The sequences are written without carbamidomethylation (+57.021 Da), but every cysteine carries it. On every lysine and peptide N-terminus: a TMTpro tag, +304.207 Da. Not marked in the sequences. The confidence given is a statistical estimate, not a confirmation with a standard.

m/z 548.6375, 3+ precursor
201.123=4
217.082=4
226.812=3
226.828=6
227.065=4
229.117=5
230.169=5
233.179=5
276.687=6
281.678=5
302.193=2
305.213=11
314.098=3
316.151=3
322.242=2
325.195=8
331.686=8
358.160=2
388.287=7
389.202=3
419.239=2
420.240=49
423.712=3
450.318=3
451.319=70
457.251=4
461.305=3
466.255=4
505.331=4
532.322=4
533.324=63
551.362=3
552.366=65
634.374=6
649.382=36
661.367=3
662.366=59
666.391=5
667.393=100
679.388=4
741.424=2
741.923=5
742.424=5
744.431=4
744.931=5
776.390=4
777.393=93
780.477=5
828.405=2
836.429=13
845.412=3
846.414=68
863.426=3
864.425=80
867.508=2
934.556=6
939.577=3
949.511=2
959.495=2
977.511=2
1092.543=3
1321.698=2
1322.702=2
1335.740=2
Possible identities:
1) DLEDSIDTK [0.99]
Cleavages seen: 8 of 8
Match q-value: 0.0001
From protein: Prepilin-type N-terminal cleavage/methylation domain-containing protein (Bd2210, Q6ML13)
Residues: 45-53
Organism: Bdellovibrio bacteriovorus
Observed mass: 1642.891 Da
Residues the ladder does not order: none
Fragment annotation:
  201.12 int(SI)
  217.08 int(DT)
  229.12 int(ID)
  276.69 y2++
  305.21 intact tag
  316.15 int(DSI)
  325.20 y3-H2O++
  358.16 int(LED)
  420.24 b1
  451.32 y1
  505.33 a2
  533.32 b2
  552.37 y2
  634.37 a3
  649.38 y3-H2O
  662.37 b3
  667.39 y3
  777.39 b4
  780.48 y4
  836.43 a5
  846.41 b5-H2O
  864.43 b5
  867.51 y5
  949.51 a6
  959.50 b6-H2O
  977.51 b6
  1092.54 b7

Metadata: Sample origin: Bdellovibrio bacteriovorus HD100. Sample details: strain: HD100 and K-12 MG1655; material: cell pellet; genotype: wild type; medium: Ca/HEPES buffer. Enzyme used for proteolysis: trypsin. Measurements were performed with Orbitrap Fusion Lumos as the instrument.